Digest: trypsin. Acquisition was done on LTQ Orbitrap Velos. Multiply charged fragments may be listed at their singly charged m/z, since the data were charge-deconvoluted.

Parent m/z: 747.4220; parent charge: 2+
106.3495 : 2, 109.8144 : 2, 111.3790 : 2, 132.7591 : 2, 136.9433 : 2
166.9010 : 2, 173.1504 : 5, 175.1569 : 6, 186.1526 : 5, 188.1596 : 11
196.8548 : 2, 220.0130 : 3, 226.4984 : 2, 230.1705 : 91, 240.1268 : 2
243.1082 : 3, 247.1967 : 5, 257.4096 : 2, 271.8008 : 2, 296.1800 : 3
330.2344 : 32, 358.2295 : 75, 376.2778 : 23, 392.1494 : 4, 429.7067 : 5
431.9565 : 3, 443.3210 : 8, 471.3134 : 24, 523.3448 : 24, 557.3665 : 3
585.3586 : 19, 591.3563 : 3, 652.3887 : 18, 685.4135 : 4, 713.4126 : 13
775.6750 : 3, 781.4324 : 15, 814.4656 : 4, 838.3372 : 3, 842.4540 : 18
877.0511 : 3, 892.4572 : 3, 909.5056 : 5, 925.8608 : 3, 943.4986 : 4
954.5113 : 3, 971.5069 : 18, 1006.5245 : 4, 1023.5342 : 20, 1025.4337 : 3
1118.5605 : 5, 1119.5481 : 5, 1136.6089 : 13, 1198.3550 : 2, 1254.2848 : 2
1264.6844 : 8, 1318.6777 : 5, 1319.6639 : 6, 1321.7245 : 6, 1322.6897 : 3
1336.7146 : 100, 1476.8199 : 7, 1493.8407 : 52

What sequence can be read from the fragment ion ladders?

The uncharged mass of the precursor at m/z 747.4220 (2+) is 1492.829 Da.

The y ions, taken from the C-terminus, build up from water plus a proton (19.018):
y1 376.2778: +357.2600 = K(+229.16)
y2 523.3448: +147.0670 = F
y3 652.3887: +129.0439 = E
y4 781.4324: +129.0437 = E
y5 909.5056: +128.0732 = Q
y6 1023.5342: +114.0286 = N
y7 1136.6089: +113.0747 = L/I
What remains between the final y ion and the whole peptide (MH+)? 357.23 = Q with the terminal +229.16

b series read N-terminus first; origin at a proton (1.007):
b1 358.2295: +357.2222 = Q with the terminal +229.16
b2 471.3134: +113.0839 = L/I
b3 585.3586: +114.0452 = N
b4 713.4126: +128.0540 = Q
b5 842.4540: +129.0414 = E
b6 971.5069: +129.0529 = E
b7 1118.5605: +147.0536 = F
Delta (MH+ - H2O - last b): 357.27 = K(+229.16)

The peptide comes out as (tmt)-QINQEEFK(tmt), calculated mass 1492.829 Da. Note that the steps do not separate L from I.

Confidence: very high, 99%
Marked peaks: 376.2778 (y(1)), 523.3448 (y(2)), 652.3887 (y(3)), 781.4324 (y(4)), 909.5056 (y(5)), 1023.5342 (y(6)), 1136.6089 (y(7)), 358.2295 (b(1)), 471.3134 (b(2)), 585.3586 (b(3)), 713.4126 (b(4)), 842.4540 (b(5)), 971.5069 (b(6)), 1118.5605 (b(7)), 892.4572 (y(5)-NH3), 330.2344 (a(1)), 443.3210 (a(2)), 557.3665 (a(3)), 814.4656 (a(5)), 1493.8407 (p), 243.1082 (int(NQ)), 230.1705 (intact tag)